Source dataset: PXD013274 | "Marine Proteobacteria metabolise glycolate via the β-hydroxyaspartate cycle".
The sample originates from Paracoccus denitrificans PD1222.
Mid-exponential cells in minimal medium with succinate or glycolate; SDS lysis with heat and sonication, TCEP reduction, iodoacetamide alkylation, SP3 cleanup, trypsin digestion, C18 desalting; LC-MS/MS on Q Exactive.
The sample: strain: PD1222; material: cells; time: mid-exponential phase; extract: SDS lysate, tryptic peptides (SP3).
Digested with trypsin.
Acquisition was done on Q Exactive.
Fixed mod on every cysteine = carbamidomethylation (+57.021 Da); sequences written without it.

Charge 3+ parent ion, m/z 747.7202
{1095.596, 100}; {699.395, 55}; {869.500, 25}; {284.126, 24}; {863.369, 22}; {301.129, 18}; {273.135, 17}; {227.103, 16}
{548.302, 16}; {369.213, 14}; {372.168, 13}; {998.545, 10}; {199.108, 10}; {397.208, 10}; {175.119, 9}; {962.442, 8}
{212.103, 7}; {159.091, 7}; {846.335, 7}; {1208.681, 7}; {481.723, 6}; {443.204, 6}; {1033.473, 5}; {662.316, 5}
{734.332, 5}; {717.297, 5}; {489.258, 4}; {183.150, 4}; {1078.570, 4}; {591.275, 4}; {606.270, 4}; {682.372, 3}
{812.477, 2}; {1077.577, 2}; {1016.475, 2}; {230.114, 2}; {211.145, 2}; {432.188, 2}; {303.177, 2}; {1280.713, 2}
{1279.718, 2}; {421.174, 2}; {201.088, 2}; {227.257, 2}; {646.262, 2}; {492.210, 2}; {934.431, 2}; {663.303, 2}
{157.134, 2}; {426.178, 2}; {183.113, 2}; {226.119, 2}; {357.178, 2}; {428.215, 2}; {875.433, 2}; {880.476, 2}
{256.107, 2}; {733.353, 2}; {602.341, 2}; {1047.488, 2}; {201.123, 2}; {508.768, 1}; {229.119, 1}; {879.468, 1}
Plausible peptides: {"NWAAYGAEVALPEGLPLWQR": "99%"}
Precursor error: +0.4 ppm
Neutral mass: 2240.139 Da
Order taken from the database: N1-W2, G6-A7
Matched peaks: 175.119 (y1), 303.177 (y2), 489.258 (y3), 602.341 (y4), 699.395 (y5), 812.477 (y6), 869.500 (y7), 998.545 (y8), 1095.596 (y9), 548.302 (y9^2), 1208.681 (y10), 1279.718 (y11), 301.129 (b2), 372.168 (b3), 443.204 (b4), 606.270 (b5), 734.332 (b7), 863.369 (b8), 962.442 (b9), 1033.473 (b10), 682.372 (y5-NH3), 1077.577 (y9-H2O), 1078.570 (y9-NH3), 426.178 (b4-NH3), 646.262 (b6-NH3), 717.297 (b7-NH3), 846.335 (b8-NH3), 273.135 (a2), 183.150 (internal LP-CO), 199.108 (internal PE-CO), 201.088 (internal AE), 201.123 (internal EV-CO), 211.145 (internal LP), 227.103 (internal PE), 229.119 (internal EV), 284.126 (internal PEG), 357.178 (internal GAEV), 397.208 (internal LPEG), 421.174 (internal YGAE), 159.091 (imm(W)), 1280.713 (y11 iso1)